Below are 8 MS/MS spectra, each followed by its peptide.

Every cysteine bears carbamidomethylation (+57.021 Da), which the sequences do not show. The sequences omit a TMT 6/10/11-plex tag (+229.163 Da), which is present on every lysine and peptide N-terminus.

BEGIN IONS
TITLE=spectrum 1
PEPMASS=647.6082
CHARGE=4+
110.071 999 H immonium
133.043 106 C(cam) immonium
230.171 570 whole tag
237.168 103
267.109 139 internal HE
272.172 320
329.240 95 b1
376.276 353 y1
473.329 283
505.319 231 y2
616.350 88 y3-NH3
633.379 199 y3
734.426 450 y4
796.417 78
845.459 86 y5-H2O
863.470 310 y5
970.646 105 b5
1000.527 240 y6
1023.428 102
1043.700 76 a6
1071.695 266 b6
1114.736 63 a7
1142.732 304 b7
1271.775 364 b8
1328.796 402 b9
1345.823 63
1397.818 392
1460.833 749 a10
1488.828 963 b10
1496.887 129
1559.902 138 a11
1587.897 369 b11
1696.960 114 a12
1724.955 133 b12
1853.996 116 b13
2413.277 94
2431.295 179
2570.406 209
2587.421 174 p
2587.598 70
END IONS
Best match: VLKGNTAEGCVHETQEK (confident)
Neutral mass: 2586.404 Da

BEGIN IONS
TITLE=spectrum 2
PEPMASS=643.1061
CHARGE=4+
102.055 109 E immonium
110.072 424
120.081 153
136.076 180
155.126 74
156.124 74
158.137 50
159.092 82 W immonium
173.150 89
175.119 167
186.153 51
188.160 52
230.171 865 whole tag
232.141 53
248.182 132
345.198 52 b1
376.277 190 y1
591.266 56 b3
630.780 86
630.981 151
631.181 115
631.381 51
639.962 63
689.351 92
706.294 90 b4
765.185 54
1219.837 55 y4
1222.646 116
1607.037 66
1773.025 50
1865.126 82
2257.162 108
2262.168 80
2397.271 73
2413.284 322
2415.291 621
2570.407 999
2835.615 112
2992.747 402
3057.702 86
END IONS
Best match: DMDDEESWIKEKK (fairly confident)
Neutral mass: 2568.395 Da

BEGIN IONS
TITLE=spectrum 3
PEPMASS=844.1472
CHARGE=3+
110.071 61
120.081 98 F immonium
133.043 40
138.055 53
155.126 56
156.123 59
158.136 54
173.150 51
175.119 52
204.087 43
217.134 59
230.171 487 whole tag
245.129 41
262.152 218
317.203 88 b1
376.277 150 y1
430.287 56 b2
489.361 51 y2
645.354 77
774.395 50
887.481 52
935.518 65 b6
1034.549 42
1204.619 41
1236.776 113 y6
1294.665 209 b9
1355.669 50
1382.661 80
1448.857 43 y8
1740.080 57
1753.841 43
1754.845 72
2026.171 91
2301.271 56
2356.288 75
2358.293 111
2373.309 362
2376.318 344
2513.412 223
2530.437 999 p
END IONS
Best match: SIYGERFPDENFKLK (confident)
Neutral mass: 2529.420 Da

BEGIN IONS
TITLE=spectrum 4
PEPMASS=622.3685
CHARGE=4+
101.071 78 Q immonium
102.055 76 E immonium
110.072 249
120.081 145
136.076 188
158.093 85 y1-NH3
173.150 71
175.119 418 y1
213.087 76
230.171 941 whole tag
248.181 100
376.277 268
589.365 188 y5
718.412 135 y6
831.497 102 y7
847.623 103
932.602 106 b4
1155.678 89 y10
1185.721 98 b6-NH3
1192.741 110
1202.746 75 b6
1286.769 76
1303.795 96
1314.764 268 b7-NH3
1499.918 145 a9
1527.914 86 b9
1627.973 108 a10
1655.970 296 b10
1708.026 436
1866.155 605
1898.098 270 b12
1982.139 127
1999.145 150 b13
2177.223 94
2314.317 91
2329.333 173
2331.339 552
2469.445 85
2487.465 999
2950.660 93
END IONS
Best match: MTLKNREPVQLETLSIR (confident)
Neutral mass: 2485.445 Da

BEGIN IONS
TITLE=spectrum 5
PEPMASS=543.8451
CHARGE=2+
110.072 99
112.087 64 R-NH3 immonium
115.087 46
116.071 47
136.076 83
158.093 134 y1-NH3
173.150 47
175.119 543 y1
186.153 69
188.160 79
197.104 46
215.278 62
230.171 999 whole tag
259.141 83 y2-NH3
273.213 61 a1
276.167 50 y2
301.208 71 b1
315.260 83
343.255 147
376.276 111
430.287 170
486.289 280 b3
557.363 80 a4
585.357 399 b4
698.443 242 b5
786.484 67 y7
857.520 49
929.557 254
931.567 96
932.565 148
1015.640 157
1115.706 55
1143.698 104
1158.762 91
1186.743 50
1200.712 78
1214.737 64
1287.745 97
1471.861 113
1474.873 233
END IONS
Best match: AANVLITR (fairly confident)
Neutral mass: 1085.676 Da

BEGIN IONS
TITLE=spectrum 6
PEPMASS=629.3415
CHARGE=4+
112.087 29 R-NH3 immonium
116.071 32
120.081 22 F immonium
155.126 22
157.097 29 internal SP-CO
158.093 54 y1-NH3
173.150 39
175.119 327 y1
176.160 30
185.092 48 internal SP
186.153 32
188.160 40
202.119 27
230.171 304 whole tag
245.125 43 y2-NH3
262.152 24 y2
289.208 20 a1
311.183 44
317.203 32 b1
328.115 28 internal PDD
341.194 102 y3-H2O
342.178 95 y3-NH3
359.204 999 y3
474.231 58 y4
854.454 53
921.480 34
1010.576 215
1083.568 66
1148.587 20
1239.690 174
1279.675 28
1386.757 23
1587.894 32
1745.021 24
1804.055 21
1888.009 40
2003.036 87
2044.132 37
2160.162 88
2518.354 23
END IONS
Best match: SGKYDLDFKSPDDPSR (fairly confident)
Neutral mass: 2513.337 Da

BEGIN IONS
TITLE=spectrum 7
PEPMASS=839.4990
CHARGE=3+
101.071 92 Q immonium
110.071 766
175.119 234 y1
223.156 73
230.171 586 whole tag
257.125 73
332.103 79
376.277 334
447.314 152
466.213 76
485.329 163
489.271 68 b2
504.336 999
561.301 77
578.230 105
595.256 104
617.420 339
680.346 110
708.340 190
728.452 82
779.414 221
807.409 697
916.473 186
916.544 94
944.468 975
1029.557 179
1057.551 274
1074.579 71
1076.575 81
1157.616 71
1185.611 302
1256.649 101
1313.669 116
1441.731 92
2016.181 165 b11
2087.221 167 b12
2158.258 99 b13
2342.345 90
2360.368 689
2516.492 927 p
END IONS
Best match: MQLAKKEEELQAALAR (fairly confident)
Neutral mass: 2515.475 Da

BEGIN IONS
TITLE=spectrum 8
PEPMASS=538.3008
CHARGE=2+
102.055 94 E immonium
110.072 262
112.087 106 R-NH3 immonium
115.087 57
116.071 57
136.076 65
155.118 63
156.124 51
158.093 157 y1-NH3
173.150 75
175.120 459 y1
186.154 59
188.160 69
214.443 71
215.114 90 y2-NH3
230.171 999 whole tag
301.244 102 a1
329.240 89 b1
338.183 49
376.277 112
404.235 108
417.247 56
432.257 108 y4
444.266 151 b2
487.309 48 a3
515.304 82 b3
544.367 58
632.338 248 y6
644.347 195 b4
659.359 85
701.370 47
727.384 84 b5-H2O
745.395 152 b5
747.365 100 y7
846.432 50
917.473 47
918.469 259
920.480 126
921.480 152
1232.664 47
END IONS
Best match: VDAETVGR (fairly confident)
Neutral mass: 1074.587 Da

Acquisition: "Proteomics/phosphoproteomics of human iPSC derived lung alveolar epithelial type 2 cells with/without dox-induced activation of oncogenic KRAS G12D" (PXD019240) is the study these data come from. In terms of species, the sample is from Homo sapiens. Cleavage enzyme: trypsin. Acquisition was done on Q Exactive HF-X. The peak lists were processed by MaxQuant, which moves fragments of known charge to their 1+ m/z.